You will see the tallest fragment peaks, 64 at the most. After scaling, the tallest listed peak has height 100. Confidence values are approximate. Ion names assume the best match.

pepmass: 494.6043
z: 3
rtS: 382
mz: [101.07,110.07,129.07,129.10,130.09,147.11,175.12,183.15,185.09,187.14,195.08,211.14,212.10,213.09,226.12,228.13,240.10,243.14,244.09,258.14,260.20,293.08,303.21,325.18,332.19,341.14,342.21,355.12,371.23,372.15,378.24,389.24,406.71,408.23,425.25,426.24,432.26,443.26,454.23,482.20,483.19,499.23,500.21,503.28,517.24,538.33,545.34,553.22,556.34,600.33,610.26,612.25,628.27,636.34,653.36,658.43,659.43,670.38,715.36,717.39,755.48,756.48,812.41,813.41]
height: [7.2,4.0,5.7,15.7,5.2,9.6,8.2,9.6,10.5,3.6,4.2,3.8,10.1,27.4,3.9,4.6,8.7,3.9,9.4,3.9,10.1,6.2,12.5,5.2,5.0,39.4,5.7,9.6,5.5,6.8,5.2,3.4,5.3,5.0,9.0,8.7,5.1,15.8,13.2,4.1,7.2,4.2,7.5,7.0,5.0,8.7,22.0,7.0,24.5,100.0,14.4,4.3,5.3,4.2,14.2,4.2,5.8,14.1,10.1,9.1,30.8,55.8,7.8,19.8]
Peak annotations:
m/z 147.11: y1 +K
m/z 260.20: y2 +I
m/z 389.24: y3 +E
m/z 503.28: y4 +N
m/z 600.33: y5 +P
m/z 715.36: y6 +D
m/z 812.41: y7 +P
m/z 406.71: y7 2+
m/z 243.14: b2 +KN
m/z 342.21: b3 +V
m/z 443.26: b4 +T
m/z 556.34: b5 +L
m/z 670.38: b6 +N
m/z 129.10: y1-H2O
m/z 130.09: y1-NH3
m/z 371.23: y3-H2O
m/z 226.12: b2-NH3
m/z 325.18: b3-NH3
m/z 425.25: b4-H2O
m/z 426.24: b4-NH3
m/z 538.33: b5-H2O
m/z 653.36: b6-NH3
m/z 341.14: internal-PNE
m/z 454.23: internal-PNEI
m/z 553.22: internal-PDPNE
Putative peptide: KNVTLNPDPNEIK
Estimated probability: 0.99
Mods: none
Formula: C64H108N18O22
Theoretical neutral mass: 1480.7886 Da
Precursor mass error: +1.7 ppm
Backbone bonds with an ion: 11 of 12
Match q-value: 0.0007
Observed mass: 1480.791 Da

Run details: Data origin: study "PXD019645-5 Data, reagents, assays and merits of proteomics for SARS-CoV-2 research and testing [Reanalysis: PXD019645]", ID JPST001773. Digestion: trypsin. The data come from Orbitrap Fusion Lumos.